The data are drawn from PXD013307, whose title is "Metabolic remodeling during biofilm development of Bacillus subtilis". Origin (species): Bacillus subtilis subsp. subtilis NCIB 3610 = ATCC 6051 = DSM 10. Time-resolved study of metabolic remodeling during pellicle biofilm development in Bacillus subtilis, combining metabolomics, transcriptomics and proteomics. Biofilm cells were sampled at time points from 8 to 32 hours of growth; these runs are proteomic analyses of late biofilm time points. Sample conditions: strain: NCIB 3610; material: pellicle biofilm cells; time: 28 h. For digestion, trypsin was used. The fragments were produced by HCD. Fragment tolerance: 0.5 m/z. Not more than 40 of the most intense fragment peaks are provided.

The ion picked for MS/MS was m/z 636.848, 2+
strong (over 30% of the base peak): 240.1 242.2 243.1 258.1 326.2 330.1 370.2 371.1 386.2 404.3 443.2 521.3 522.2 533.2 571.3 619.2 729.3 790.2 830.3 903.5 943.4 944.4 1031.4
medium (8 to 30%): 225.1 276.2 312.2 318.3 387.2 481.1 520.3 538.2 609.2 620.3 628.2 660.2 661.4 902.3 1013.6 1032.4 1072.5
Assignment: MK(but)LTPVEQEK [good, 90%]
Molecular formula: C56H97N13O18S | Calculated mass: 1271.6795 Da | Share of listed intensity explained: 33% | Backbone bonds with an ion: 7 of 9 | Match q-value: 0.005 | Residues whose order the peaks leave open: P5-V6, E9-K10
Fragment ions: 276.2 = y2, 312.2 = b2-H2O, 330.1 = b2, 404.3 = y3, 443.2 = b3, 533.2 = y4, 571.3 = y9(2+), 729.3 = y6, 830.3 = y7, 943.4 = y8, 944.4 = y8+i